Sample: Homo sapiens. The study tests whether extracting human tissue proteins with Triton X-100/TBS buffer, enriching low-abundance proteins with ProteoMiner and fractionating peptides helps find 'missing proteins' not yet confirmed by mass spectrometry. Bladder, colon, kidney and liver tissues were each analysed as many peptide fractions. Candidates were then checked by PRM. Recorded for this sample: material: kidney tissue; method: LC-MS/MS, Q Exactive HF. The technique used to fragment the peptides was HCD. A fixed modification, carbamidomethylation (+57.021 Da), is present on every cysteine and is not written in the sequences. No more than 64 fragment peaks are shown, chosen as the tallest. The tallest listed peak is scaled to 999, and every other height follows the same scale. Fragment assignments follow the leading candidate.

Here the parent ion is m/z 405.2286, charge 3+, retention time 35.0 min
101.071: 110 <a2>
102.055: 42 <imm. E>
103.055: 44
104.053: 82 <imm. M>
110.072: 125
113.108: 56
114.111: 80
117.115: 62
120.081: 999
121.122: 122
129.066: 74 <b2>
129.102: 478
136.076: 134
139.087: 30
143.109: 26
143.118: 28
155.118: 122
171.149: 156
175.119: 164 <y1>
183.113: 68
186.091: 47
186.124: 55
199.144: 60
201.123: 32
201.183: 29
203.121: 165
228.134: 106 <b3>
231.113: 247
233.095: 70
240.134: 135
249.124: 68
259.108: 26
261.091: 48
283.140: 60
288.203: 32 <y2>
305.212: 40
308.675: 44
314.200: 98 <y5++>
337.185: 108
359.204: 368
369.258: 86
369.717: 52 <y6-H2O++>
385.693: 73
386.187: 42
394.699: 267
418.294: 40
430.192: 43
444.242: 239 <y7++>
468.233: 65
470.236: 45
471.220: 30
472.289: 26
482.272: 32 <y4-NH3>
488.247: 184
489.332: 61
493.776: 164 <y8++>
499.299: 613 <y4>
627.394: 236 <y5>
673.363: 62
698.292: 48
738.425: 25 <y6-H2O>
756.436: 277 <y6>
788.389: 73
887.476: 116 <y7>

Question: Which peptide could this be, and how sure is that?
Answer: GAVVMEKPNIR
Assignment confidence: confident, 99%

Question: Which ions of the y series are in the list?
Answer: y1, y2, y4, y5, y6, y7 and y8.

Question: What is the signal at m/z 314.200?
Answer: The identity of the m/z 314.200 peak is y5++: the last 5 residues (KPNIR), charge 2+.

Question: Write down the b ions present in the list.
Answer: b2 and b3.